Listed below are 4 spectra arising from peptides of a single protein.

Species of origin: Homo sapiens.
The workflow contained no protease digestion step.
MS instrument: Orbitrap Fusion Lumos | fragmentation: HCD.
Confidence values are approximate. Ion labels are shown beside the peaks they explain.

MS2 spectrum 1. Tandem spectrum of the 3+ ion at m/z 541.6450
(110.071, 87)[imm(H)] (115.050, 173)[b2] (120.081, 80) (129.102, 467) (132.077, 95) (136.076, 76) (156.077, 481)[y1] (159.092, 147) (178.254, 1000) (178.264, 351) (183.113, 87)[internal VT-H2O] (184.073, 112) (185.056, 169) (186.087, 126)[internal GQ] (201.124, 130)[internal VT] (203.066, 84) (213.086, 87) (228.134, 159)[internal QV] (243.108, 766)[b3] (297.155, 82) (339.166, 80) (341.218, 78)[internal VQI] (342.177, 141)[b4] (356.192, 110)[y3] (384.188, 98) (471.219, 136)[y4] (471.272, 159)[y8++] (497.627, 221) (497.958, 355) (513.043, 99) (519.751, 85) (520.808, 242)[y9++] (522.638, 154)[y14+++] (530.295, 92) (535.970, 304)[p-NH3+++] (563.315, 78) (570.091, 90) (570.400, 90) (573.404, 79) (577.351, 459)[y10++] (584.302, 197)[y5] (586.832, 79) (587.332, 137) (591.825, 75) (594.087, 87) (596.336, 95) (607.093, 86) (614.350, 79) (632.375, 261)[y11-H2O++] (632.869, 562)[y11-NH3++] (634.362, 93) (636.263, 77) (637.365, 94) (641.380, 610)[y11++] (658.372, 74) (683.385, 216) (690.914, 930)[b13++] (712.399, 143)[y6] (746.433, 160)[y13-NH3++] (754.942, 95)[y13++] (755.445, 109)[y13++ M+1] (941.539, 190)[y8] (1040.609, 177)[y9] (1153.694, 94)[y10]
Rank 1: GGQVQIVTKKIDLSH, probability 0.99

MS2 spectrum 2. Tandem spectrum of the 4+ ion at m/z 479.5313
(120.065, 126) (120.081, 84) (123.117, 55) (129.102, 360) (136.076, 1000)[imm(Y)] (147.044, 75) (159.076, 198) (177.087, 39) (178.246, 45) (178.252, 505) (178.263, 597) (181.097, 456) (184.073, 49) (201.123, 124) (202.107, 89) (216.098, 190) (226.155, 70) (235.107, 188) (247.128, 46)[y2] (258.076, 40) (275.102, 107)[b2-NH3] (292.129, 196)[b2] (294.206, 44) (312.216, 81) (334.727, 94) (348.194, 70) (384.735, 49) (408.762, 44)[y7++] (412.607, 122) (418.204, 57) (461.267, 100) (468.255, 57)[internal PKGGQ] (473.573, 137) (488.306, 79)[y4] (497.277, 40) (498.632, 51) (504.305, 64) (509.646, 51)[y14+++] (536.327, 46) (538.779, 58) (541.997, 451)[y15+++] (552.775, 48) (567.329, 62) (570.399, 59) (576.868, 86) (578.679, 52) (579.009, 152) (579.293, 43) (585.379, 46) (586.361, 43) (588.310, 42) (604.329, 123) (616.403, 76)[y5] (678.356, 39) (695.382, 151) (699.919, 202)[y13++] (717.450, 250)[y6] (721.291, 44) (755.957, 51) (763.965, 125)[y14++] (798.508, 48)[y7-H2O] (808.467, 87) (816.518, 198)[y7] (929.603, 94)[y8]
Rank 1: YQPKGGQVQIVTKKIDL, probability 0.99

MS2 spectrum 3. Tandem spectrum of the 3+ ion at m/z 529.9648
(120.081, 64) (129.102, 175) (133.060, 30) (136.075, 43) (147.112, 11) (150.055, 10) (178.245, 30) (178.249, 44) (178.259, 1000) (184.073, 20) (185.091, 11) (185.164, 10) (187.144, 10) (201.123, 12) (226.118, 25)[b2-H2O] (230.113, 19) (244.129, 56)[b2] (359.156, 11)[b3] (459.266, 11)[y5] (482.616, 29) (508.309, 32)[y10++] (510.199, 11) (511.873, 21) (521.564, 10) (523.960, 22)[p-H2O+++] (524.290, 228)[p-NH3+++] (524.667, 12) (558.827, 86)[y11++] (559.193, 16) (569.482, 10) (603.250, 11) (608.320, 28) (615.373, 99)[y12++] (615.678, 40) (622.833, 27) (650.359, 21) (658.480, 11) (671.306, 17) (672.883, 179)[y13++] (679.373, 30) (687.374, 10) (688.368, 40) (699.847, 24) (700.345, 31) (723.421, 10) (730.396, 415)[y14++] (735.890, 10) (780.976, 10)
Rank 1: KDDLTLSRSLGLGGR, probability 0.99

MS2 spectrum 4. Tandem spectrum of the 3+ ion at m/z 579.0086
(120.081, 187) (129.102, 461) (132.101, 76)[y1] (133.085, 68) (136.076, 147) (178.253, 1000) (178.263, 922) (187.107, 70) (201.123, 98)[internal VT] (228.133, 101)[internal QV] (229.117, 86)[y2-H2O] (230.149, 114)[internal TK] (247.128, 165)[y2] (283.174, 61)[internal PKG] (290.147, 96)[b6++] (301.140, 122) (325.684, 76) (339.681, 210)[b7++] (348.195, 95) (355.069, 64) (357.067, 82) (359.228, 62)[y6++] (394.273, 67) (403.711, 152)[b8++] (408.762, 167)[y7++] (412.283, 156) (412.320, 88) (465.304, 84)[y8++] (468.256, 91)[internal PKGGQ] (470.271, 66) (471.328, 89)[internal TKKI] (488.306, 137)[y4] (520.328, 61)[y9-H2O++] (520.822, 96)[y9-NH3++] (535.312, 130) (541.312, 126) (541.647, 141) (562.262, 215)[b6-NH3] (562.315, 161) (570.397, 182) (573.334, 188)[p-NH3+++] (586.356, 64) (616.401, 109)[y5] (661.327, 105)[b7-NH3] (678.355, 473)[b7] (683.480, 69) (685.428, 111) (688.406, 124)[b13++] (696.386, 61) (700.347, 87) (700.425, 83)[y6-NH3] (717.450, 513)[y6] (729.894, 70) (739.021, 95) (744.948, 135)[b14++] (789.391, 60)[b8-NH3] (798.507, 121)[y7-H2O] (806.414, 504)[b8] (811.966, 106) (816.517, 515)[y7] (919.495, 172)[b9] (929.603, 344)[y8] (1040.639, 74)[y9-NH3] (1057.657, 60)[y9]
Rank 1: [Gln->pyro-Glu]-QPKGGQVQIVTKKIDL, probability 0.99

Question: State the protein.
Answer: Microtubule-associated protein 2 (MAP2, P11137).